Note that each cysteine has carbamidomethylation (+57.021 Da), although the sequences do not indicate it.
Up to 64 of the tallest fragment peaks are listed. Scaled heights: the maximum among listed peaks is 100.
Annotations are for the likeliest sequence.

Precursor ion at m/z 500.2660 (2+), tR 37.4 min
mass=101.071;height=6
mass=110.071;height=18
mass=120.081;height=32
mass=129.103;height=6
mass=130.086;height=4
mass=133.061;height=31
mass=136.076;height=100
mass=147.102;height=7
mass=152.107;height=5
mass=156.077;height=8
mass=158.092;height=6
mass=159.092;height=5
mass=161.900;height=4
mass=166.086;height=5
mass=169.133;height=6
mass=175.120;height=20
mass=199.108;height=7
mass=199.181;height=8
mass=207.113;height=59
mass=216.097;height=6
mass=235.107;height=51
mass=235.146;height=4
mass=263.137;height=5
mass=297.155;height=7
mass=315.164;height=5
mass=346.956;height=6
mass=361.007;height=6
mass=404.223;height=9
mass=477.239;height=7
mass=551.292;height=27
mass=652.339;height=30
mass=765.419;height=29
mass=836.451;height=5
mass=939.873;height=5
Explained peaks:
y1 +R 175.120
y4 +SAA 404.223
y5 +F 551.292
y6 +T 652.339
y7 +L 765.419
y8 +A 836.451
b2 +YA 235.107
y1-NH3 158.092
a2 207.113
imm(F) 120.081
imm(Y) 136.076
Plausible peptides:
#1 YALTFSAAR - confident
PTMs: none
Mass error: -1.1 ppm
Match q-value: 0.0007
Residues the ladder does not order: S6-A8

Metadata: The sample was sourced from Oryza sativa. The study identifies proteins that bind the rice protein MHZ9 by immunoprecipitation and mass spectrometry. Ethylene-treated etiolated seedlings expressing GFP-MHZ9 were to be compared with wild-type seedlings as negative control. Seedlings treated with ethylene, proteins extracted in NP-40 IP buffer, GFP-Trap bead immunoprecipitation, elution in SDS loading buffer; LC-MS/MS on a Q Exactive. The protein sample was treated with trypsin for digestion. Instrument for these spectra: Q Exactive.